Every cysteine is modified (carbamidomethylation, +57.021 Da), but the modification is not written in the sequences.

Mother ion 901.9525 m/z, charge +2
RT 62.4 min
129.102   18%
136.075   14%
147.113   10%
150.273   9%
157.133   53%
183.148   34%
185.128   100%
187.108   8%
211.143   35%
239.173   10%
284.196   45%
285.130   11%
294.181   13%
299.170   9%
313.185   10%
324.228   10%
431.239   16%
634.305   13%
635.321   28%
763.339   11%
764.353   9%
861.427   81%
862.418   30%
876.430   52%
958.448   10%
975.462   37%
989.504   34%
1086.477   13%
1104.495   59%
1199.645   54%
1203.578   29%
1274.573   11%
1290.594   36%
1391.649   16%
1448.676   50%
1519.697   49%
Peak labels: y1 +K at 147.113, y2 +F at 294.181, y3 +H at 431.239, y5 +GF at 635.321, y7 +PE at 861.427, y8 +N at 975.462, y9 +E at 1104.495, y10 +V at 1203.578, y11 +S at 1290.594, y12 +T at 1391.649, y13 +G at 1448.676, y14 +A at 1519.697, b2 +AL at 185.128, b3 +V at 284.196, y1-18 at 129.102, y8-17 at 958.448, a2 at 157.133, SV internal at 187.108
Possible identities:
- ALVAGTSVENPEGFHFK (90%)
Modifications: none
Bonds covered: 13 of 16
Observed mass: 1801.890 Da

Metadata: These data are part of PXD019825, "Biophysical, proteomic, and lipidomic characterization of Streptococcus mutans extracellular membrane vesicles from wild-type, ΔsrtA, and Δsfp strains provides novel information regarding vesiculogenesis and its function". The sample material stems from Streptococcus mutans serotype C. Sample details: material: cytoplasmic membrane; medium: Terleckyj defined medium; genotype: srtA deletion. enzyme=trypsin. Recorded on Q Exactive HF.